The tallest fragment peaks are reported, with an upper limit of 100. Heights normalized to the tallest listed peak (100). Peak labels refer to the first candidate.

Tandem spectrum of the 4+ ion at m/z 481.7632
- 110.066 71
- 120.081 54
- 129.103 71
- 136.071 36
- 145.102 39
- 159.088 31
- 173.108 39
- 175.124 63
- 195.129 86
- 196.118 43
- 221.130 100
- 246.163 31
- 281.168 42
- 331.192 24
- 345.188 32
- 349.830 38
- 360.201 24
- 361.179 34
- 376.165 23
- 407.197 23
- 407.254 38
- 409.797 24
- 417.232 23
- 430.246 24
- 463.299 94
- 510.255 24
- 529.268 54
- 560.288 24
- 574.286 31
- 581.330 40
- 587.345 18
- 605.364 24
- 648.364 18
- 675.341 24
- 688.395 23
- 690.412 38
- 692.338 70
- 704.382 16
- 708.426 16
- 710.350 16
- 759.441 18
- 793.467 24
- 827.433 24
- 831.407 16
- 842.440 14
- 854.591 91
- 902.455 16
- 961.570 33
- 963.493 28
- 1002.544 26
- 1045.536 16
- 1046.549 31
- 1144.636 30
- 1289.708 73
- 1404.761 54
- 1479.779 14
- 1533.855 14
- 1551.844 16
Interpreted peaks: 120.081 (immonium F), 529.268 (y5), 581.330 (y10^2), 692.338 (y6), 831.407 (y7-17), 1045.536 (y9-17), 1289.708 (y11), 1404.761 (y12), 1551.844 (y13)
Best candidate: ATVTFDKVTIRYPGAER [90%]
Modified residues: none | Formula: C86H138N24O26 | Calculated mass: 1923.0214 Da | Mass error: +1.2 ppm | Explained intensity: 19% | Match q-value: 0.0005 | Taxon: Corynebacterium glutamicum | Order not fixed by the main ion series: A1-T4, V8-R11, P13-R17

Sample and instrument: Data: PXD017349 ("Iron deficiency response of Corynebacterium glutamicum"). Sample: Corynebacterium glutamicum ATCC 13032. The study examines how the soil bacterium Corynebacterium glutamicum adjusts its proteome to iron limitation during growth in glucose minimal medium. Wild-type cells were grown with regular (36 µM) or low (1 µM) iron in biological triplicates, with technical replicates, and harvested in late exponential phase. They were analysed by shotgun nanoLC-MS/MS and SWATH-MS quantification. Conditions of this sample: strain: ATCC 13032; genotype: wild type; material: cells; medium: glucose minimal medium; time: late exponential phase; treatment: regular iron; dose: 36 µM iron. The enzyme used for digestion was trypsin. Instrument | TripleTOF 6600.